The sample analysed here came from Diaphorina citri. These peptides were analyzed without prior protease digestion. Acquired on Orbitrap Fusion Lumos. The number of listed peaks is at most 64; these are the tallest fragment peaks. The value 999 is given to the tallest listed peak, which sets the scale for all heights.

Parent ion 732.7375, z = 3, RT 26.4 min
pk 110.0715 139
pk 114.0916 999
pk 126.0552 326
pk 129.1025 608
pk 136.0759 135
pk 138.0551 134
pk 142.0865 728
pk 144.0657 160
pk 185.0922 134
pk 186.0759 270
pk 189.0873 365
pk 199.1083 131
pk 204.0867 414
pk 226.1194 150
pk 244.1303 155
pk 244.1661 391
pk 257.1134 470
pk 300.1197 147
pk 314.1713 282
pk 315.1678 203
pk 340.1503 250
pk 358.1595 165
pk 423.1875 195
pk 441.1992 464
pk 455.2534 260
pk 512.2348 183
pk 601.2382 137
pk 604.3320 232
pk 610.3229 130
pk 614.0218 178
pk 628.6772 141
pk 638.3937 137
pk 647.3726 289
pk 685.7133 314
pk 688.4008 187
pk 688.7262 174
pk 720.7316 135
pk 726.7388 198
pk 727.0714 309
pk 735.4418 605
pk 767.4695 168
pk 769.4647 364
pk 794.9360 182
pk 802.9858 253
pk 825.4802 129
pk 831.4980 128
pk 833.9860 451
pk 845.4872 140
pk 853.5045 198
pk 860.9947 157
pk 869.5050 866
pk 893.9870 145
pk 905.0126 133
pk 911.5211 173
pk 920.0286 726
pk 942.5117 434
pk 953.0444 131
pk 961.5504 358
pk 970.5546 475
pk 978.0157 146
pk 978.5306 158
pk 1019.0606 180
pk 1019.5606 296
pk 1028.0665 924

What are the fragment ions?
y5	604.3320
y7	831.4980
y13²⁺	769.4647
y14²⁺	833.9860
y15²⁺	869.5050
y16²⁺	920.0286
y17²⁺	970.5546
y17³⁺	647.3726
y18²⁺	1028.0665
y18³⁺	685.7133
b1	142.0865
b2	257.1134
b3	358.1595
b15²⁺	860.9947
y14-NH3²⁺	825.4802
y16-NH3²⁺	911.5211
y17-H2O²⁺	961.5504
y18-H2O²⁺	1019.0606
y18-NH3²⁺	1019.5606
b3-H2O	340.1503
b4-H2O	441.1992
b5-H2O	512.2348
a1	114.0916
precursor-H2O³⁺	726.7388
precursor-NH3³⁺	727.0714
imm. H	110.0715

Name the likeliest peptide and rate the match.
[+42.0106]-VDTTAEATKRLHVKKQTLD
Conf.: near certain